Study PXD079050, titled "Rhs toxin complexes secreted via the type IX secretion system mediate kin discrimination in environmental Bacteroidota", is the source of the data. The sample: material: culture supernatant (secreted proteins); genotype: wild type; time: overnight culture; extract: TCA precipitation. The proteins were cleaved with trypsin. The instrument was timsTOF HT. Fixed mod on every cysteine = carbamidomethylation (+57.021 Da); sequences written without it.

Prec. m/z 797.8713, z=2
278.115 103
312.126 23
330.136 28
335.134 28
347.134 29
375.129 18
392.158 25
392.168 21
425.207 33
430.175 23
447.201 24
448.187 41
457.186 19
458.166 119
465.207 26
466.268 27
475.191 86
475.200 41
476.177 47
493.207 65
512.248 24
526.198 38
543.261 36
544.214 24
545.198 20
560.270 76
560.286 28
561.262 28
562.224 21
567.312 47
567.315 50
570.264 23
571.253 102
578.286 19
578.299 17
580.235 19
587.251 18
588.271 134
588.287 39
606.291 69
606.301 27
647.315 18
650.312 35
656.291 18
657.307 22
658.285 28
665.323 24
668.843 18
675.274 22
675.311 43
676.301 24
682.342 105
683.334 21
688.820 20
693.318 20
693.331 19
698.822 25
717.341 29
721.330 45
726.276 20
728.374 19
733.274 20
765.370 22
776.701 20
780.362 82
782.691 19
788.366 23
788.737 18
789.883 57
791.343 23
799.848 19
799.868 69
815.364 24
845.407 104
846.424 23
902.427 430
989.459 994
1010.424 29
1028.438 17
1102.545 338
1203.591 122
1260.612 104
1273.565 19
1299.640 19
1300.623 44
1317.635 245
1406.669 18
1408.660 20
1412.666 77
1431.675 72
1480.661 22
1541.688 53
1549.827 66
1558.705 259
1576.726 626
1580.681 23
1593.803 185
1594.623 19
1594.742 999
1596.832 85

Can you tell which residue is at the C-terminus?
Lysine, symbol K.

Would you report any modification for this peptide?
No, none.

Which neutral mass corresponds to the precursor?
Multiplying (m/z − 1.00728) by 2 gives a neutral mass of 1593.728 Da.

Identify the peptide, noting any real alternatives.
YNGGTISGYDTYGVK
Conf.: 99%
Next best: none

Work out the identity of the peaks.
[(466.268, "y4"), (567.315, "y5"), (682.342, "y6"), (845.407, "y7"), (902.427, "y8"), (989.459, "y9"), (1102.545, "y10"), (1203.591, "y11"), (1260.612, "y12"), (1317.635, "y13"), (1431.675, "y14"), (278.115, "b2"), (335.134, "b3"), (392.158, "b4"), (493.207, "b5"), (606.291, "b6"), (693.318, "b7"), (1028.438, "b10"), (665.323, "y6-NH3"), (543.261, "y10-NH3^2"), (650.312, "y13-H2O^2"), (375.129, "b4-NH3"), (475.191, "b5-H2O"), (476.177, "b5-NH3"), (675.311, "b7-H2O"), (676.301, "b7-NH3"), (1010.424, "b10-H2O"), (465.207, "a5"), (1594.742, "precursor")]